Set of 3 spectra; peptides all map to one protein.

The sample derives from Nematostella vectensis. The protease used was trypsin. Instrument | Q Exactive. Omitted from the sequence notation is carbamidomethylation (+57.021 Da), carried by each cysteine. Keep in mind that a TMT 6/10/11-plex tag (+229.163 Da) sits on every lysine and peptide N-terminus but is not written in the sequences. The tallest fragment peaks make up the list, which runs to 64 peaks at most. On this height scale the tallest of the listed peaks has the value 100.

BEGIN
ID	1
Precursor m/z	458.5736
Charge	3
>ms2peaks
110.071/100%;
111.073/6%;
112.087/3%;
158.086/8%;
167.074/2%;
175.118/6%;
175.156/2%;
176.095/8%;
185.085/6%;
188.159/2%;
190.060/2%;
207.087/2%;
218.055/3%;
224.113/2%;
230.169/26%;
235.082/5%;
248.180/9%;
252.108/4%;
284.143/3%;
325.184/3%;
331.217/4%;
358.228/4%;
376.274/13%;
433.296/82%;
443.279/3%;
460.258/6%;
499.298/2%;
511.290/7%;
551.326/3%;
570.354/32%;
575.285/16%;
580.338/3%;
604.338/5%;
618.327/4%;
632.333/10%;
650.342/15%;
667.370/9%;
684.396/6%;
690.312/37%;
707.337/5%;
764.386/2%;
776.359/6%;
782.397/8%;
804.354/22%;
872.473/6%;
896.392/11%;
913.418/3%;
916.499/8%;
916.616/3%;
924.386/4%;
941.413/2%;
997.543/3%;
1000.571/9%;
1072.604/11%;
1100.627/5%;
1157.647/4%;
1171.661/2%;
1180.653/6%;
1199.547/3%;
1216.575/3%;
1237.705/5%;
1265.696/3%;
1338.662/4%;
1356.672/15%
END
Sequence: TEDDNHGK
Match probability: 99%
Peak labels:
110.071,immonium H
111.073,immonium H M+1
224.113,internal NH-CO
230.169,intact tag
252.108,internal NH
331.217,b1
376.274,y1
433.296,y2
460.258,b2
570.354,y3
575.285,b3
667.370,y4-NH3
684.396,y4
690.312,b4
776.359,a5
782.397,y5-NH3
804.354,b5
913.418,a6
924.386,b6-NH3
941.413,b6

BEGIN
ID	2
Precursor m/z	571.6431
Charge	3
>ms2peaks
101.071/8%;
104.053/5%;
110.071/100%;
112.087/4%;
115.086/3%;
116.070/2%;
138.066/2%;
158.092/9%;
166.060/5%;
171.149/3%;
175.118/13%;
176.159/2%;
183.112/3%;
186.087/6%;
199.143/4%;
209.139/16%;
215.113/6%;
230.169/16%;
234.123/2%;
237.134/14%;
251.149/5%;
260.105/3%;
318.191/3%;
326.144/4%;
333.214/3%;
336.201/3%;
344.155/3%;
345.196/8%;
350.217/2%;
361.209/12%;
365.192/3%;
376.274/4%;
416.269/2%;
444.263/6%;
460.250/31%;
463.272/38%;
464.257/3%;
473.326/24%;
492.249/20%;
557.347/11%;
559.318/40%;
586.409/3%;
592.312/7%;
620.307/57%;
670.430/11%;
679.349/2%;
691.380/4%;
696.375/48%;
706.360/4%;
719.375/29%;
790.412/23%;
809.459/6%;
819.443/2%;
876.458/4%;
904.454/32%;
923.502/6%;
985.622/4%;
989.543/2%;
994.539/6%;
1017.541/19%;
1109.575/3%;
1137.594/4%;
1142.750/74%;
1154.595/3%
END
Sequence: MMQVANIHVVEGR
Match probability: 99%
Peak labels:
101.071,immonium Q
104.053,immonium M
110.071,immonium H
112.087,immonium R-NH3
158.092,y1-NH3
171.149,internal VV-CO
175.118,y1
186.087,internal AN
199.143,internal VV
209.139,internal HV-CO
215.113,y2-NH3
230.169,intact tag
237.134,internal HV
251.149,internal IH
260.105,internal MQ
333.214,a1
336.201,internal HVV
344.155,y3-NH3
350.217,internal IHV
361.209,b1
365.192,internal NIH
460.250,y4
464.257,a2
492.249,b2
559.318,y5
592.312,a3
620.307,b3
679.349,y6-NH3
691.380,a4
696.375,y6
719.375,b4
790.412,b5
809.459,y7
876.458,a6
904.454,b6
923.502,y8
989.543,a7
994.539,y9
1017.541,b7
1154.595,b8

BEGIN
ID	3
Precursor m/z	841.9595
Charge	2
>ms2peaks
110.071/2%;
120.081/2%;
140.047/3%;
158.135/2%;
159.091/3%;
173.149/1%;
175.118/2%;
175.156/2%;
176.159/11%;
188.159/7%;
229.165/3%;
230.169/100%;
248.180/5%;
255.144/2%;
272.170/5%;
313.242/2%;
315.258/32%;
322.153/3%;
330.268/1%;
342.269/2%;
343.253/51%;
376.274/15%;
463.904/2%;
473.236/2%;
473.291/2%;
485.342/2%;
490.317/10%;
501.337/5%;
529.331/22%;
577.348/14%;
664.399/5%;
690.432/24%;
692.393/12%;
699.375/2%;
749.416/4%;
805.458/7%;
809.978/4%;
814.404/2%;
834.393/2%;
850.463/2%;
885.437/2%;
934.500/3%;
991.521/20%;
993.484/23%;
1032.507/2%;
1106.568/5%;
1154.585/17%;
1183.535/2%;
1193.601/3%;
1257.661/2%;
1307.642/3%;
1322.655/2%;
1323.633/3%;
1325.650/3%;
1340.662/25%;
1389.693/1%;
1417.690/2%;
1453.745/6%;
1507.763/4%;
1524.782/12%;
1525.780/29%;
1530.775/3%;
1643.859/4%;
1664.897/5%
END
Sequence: IWYGEDLSNK
Match probability: 99%
Peak labels:
159.091,immonium W
230.169,intact tag
315.258,a1
343.253,b1
376.274,y1
473.291,y2-NH3
490.317,y2
501.337,a2
529.331,b2
577.348,y3
664.399,a3
690.432,y4
692.393,b3
749.416,b4
805.458,y5
934.500,y6
991.521,y7
993.484,b6
1106.568,b7
1154.585,y8
1193.601,b8
1307.642,b9
1322.655,y9-H2O
1323.633,y9-NH3
1340.662,y9

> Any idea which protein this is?
MACPF domain-containing protein (NEMVEDRAFT_v1g196264, A7RF42).

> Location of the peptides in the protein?
MMQVANIHVVEGR (715-727), IWYGEDLSNK (938-947), TEDDNHGK (948-955).

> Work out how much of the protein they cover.
3%, that is 31 of 967 residues.